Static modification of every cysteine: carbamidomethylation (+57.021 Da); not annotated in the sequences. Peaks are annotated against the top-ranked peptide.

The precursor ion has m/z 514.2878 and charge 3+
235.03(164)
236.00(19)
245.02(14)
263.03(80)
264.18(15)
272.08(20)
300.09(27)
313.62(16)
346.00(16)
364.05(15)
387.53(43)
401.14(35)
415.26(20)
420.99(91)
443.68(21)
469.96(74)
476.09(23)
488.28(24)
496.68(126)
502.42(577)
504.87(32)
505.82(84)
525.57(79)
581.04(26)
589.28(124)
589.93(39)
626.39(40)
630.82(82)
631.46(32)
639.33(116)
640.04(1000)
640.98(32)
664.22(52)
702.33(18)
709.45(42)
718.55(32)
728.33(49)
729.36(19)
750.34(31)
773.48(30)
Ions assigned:
m/z 626.39: y5
m/z 773.48: y6 +F
m/z 443.68: y7++ +I
m/z 589.28: y9++ +QY
m/z 640.04: y10++ +T
m/z 263.03: b2 +DF
m/z 639.33: b10++
m/z 750.34: b6-H2O
m/z 235.03: a2
Candidate: DFTQYIFTEK[Label:2H(4)]LK[Label:2H(4)] - almost certain, 99%
Modifications: a SILAC label on K10 and a SILAC label on K12
Theoretical neutral mass: 1539.8425 Da
Mass error: -0.6 ppm
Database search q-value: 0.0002
Protein: H/ACA ribonucleoprotein complex non-core subunit NAF1 (NAF1, Q96HR8)
Organism: Homo sapiens
Precursor neutral mass: 1539.842 Da
Order taken from the database: D1-F2, Q4-Y5, T8-K10, L11-K12

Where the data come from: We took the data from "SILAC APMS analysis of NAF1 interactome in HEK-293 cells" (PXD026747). The sample material stems from Homo sapiens. Experimental condition: strain: Flp-In T-REx 293; material: cells; time: 3 h induction. The protein sample was treated with trypsin for digestion. The data come from LTQ Orbitrap Elite. Expect fragment mass errors of up to 0.5 m/z.